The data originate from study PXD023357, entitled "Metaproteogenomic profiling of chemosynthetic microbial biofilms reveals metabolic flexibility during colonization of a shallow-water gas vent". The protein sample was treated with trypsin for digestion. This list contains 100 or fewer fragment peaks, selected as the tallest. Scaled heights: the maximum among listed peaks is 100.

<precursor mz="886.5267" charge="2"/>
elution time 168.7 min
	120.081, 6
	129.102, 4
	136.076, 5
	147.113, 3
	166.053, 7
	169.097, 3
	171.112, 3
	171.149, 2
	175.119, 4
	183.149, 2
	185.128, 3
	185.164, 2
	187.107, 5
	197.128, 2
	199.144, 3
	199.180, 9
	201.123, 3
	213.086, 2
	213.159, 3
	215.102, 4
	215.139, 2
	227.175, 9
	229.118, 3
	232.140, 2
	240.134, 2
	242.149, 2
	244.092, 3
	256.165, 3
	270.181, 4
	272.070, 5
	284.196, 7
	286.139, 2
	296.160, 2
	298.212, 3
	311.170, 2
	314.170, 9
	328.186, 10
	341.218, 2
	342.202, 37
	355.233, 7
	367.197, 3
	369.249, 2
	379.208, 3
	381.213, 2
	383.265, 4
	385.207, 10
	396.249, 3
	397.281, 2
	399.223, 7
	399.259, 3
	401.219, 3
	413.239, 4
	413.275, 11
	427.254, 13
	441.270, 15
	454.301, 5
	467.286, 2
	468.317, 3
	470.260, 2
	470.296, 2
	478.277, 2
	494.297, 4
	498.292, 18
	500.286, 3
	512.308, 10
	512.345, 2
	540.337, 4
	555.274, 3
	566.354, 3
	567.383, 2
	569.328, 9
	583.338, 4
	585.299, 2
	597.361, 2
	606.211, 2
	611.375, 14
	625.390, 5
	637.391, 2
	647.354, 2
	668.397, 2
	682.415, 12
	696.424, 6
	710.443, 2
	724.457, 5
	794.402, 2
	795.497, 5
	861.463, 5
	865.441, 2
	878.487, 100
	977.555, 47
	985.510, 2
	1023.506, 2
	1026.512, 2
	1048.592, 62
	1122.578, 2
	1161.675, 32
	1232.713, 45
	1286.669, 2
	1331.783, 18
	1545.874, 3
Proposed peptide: ILDVVALAVPVGFVFGR (very strong)
Mods: none
Calculated monoisotopic mass: 1771.0396 Da
Error: -0.4 ppm
Matched intensity: 73%
Bonds covered: 12 of 16
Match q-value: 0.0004
Observed mass: 1771.039 Da
Residues the ladder does not order: P10-F13
Explained peaks:
120.081 → immonium F
171.112 → int(VA)
171.149 → int(VV-CO)
175.119 → y1
185.128 → int(AL)
187.107 → int(DV-CO)
197.128 → int(VP)
199.144 → int(VV)
199.180 → a2
201.123 → int(LD-CO)
215.102 → int(DV)
227.175 → b2
229.118 → int(LD)
232.140 → y2
256.165 → int(ALA)
270.181 → int(VVA)
284.196 → int(VAL)
314.170 → int(DVV)
328.186 → int(LDV)
342.202 → b3
355.233 → int(VALA)
379.208 → y3
383.265 → int(VVAL)
385.207 → int(DVVA)
401.219 → int(PVGF)
413.275 → a4
427.254 → int(LDVV)
441.270 → b4
478.277 → y4
500.286 → int(PVGFV)
512.345 → a5
540.337 → b5
611.375 → b6
647.354 → int(PVGFVF)
724.457 → b7
795.497 → b8
861.463 → y8-NH3
878.487 → y8
977.555 → y9
1048.592 → y10
1161.675 → y11
1232.713 → y12
1331.783 → y13
1545.874 → y15